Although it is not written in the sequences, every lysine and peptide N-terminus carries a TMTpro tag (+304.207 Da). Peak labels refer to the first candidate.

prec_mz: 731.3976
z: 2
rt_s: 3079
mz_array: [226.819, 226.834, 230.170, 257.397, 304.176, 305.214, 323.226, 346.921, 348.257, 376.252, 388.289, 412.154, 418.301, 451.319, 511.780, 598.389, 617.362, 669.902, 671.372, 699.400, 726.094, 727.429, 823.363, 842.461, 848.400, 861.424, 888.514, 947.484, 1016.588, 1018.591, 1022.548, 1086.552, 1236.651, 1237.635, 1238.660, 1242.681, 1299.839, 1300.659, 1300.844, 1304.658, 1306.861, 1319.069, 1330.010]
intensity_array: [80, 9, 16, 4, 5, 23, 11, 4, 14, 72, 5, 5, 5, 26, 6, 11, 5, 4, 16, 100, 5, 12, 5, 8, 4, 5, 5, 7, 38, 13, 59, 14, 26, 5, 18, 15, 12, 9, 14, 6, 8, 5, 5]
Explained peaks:
mz,ion
451.319,y1
598.389,y2
727.429,y3
842.461,y4
1086.552,y6
376.252,b1
1022.548,y6-CH4SO
671.372,b4-CH4SO
947.484,b6-CH4SO
348.257,a1
699.400,parent-CH4SO(2+)
305.214,cleaved tag
Peptide call: APM[Oxidation]DEFK, high
Mods: oxidation on M3
Chemical formula: C53[13C]14H106N10[15N]4O19S
Monoisotopic mass: 1460.7830 Da
Precursor mass error: -1.6 ppm
Share of listed intensity explained: 51%
Taxon: Bdellovibrio bacteriovorus
Observed mass: 1460.781 Da
Order taken from the database: P2-M3

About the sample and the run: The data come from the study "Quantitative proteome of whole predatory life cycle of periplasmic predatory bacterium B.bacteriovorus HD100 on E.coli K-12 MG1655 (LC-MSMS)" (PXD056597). Sample organism: Bdellovibrio bacteriovorus HD100. The enzyme used for digestion was trypsin. The instrument in this experiment was Orbitrap Fusion Lumos.